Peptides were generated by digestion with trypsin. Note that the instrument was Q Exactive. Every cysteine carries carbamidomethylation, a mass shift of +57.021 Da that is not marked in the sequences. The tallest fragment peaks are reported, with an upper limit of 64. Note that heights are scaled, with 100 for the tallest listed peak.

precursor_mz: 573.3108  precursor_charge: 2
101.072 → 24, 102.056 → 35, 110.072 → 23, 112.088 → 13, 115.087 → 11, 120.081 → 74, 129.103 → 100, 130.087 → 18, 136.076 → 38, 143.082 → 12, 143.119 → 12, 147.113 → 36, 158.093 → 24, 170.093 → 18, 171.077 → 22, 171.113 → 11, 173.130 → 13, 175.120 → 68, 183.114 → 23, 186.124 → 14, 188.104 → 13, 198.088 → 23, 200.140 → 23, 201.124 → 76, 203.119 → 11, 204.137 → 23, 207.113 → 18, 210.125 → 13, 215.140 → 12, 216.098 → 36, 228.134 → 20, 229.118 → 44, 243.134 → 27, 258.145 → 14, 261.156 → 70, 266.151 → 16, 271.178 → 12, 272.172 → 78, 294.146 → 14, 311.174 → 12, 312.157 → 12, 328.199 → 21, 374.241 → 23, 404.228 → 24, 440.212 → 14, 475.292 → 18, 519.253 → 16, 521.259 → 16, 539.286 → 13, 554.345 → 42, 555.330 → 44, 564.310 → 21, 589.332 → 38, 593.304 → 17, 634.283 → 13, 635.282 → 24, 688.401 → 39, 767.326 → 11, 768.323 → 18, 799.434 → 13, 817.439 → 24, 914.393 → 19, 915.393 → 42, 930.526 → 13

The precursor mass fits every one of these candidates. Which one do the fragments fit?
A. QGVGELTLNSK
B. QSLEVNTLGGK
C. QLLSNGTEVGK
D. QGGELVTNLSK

The answer is B, QSLEVNTLGGK. In terms of matched b and y ions, the counts are 1 for A, 10 for B, 2 for C and 1 for D.

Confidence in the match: 99%
Fragment ions: 101.072 a1, 102.056 E immonium, 129.103 y1-H2O, 130.087 y1-NH3, 147.113 y1, 186.124 y2-H2O, 188.104 a2, 198.088 b2-H2O, 204.137 y2, 216.098 b2, 228.134 int(LGG), 261.156 y3, 311.174 b3-H2O, 312.157 b3-NH3, 374.241 y4, 440.212 b4-H2O, 475.292 y5, 539.286 b5-H2O, 564.310 prec-H2O^2, 589.332 y6, 688.401 y7, 799.434 y8-H2O, 817.439 y8, 930.526 y9